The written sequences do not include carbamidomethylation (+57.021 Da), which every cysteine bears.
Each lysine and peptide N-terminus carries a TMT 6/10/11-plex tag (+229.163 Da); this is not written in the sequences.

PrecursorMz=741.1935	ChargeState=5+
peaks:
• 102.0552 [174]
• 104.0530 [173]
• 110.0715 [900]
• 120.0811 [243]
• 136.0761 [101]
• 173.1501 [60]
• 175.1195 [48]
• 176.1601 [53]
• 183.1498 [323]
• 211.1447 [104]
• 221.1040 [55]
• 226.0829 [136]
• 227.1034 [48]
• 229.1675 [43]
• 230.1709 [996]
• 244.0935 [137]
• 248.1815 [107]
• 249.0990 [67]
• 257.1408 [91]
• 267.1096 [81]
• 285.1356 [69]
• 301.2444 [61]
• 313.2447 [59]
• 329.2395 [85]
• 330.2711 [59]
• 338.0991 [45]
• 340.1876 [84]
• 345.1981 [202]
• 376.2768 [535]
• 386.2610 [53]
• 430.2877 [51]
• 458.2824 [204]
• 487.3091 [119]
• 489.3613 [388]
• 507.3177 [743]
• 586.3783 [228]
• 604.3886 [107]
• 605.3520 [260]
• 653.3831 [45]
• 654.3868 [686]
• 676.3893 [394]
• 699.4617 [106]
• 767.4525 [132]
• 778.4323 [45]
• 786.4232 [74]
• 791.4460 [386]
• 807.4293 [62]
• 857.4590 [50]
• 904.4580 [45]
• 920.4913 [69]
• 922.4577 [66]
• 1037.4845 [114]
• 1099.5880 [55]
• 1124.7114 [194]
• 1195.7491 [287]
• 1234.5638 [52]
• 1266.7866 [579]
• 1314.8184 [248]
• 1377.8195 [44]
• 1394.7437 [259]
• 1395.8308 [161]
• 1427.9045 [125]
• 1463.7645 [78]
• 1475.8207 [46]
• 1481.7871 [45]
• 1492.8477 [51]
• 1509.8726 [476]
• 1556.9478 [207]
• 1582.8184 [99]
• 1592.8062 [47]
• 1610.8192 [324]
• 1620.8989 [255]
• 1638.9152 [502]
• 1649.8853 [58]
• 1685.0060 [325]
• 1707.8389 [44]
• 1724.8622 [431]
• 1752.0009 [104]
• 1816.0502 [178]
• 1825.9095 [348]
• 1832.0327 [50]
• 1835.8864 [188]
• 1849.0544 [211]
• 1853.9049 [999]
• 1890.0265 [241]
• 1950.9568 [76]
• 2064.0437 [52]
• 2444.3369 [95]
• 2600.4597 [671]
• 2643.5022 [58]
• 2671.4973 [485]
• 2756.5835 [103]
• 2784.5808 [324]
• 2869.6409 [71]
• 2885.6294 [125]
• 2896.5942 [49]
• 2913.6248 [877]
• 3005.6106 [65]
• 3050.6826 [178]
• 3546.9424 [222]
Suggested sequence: DIFAMDDKSENEPIENEAAKYDLK, 0.99
PTMs: only the fixed ones
Formula: C152[13C]16H265N33[15N]4O53S
Theoretical neutral mass: 3700.9317 Da
Explained intensity: 55%
Backbone bonds with an ion: 23 of 23
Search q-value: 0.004
From protein: Succinate--CoA ligase [GDP-forming] subunit beta, mitochondrial (SUCLG2, Q96I99)
Protein positions: 272-295
Species: Homo sapiens
Precursor neutral mass: 3700.931 Da
Residues the ladder does not order: none
Ions assigned: 376.2768 y1, 489.3613 y2, 604.3886 y3, 767.4525 y4, 1124.7114 y5, 1195.7491 y6, 1266.7866 y7, 1395.8308 y8, 1509.8726 y9, 1638.9152 y10, 1752.0009 y11, 1849.0544 y12, 345.1981 b1, 458.2824 b2, 605.3520 b3, 676.3893 b4, 807.4293 b5, 922.4577 b6, 1037.4845 b7, 1394.7437 b8, 1481.7871 b9, 1610.8192 b10, 1724.8622 b11, 1853.9049 b12, 1950.9568 b13, 2064.0437 b14, 586.3783 y3-H2O, 1377.8195 y8-H2O, 1492.8477 y9-NH3, 1620.8989 y10-H2O, 1832.0327 y12-NH3, 1463.7645 b9-H2O, 1592.8062 b10-H2O, 1707.8389 b11-NH3, 1835.8864 b12-H2O, 430.2877 a2, 1582.8184 a10, 1825.9095 a12, 183.1498 int PI-CO, 211.1447 int PI, 226.0829 int EN-H2O, 227.1034 int EP, 244.0935 int EN, 340.1876 int EPI, 102.0552 imm. E, 104.0530 imm. M, 120.0811 imm. F, 136.0761 imm. Y, 230.1709 whole tag

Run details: The specimen is from Homo sapiens. The sample: strain: iPSC line with NKX2-1 GFP and SFTPC tdTomato reporters; material: iPSC-derived alveolar epithelial type 2 cells; genotype: doxycycline-inducible KRAS G12D in AAVS1; extract: whole proteome; tmt mix: doxycycline vs vehicle. The peptides result from digestion with trypsin. Spectra were acquired on Q Exactive HF-X. Processing: isotope clusters collapsed and converted to charge 1; other peaks left as measured.